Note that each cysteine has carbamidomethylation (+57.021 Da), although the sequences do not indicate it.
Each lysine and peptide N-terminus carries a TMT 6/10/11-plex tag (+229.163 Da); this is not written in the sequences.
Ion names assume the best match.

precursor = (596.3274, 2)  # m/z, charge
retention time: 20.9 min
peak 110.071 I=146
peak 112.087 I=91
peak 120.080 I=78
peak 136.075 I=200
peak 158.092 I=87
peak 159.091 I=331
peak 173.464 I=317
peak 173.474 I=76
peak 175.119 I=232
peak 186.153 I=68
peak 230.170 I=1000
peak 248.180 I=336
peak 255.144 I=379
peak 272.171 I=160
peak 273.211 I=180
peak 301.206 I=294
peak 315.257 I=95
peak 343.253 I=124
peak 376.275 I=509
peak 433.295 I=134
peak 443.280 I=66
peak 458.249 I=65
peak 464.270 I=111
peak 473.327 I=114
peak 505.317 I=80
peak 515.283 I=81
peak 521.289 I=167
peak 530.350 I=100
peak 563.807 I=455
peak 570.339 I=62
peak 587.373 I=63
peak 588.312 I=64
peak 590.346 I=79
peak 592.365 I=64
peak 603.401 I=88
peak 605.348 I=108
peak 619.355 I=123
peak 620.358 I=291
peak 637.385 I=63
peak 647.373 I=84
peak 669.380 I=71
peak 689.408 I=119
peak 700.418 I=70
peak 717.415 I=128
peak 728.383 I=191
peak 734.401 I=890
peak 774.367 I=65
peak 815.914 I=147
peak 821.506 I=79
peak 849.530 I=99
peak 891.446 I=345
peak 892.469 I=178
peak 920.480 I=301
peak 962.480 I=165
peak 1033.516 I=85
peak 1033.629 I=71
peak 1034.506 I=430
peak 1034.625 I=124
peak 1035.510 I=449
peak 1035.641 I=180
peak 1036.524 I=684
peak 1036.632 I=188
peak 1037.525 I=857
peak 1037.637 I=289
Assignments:
175.119 y_1
272.171 y_2
458.249 y_3
728.383 y_6
891.446 y_7
301.206 b_1
464.270 b_2
521.289 b_3
620.358 b_4
734.401 b_5
920.480 b_6
158.092 y_1-17
255.144 y_2-17
273.211 a_1
592.365 a_4
112.087 Imm-R-17
136.075 Imm-Y
159.091 Imm-W
230.170 whole tag
Interpretation: AYGVNWPR (prob. 0.99)
Explained intensity: 40%; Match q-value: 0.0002; Protein match: Uncharacterized protein (CTHT_0034280, G0S659); Organism: Chaetomium thermophilum; Stretches of unproven order: none

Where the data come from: The sample comes from Thermochaetoides thermophila. Recorded for this sample: strain: CGMCC 3.17990; material: mycelium; medium: CCM medium; time: 3 days growth; temperature: 30, 50 and 55 °C mixed in one TMT set; fraction: 9. Proteins were digested with trypsin. Instrument: Q Exactive Plus, HCD.